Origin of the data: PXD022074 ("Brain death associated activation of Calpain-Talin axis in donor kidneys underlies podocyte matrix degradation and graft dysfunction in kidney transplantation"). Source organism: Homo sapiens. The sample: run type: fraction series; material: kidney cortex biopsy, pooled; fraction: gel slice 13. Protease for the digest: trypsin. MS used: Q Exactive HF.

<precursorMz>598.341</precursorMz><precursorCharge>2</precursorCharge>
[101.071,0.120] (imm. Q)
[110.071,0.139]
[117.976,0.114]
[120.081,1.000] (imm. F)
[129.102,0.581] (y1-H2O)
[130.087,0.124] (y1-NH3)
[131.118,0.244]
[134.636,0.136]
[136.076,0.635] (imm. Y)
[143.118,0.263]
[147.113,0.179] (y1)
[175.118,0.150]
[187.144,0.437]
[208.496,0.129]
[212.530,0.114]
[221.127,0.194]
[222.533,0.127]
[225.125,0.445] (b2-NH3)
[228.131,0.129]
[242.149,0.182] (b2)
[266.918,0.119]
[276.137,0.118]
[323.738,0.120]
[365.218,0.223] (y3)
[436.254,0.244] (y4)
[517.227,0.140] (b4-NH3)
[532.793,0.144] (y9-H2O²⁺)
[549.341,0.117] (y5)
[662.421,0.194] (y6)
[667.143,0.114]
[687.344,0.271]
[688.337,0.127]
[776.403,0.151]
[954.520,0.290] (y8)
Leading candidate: IQEYIIAFAK - secure, 99%
Molecular formula: C58H90N12O15
Theoretical neutral mass: 1194.6649 Da
Explained intensity: 59%
Bond coverage: 6 of 9
From protein: Flavin-containing monooxygenase 3 (FMO3, P31513)
Protein positions: 87-96
Taxon: Homo sapiens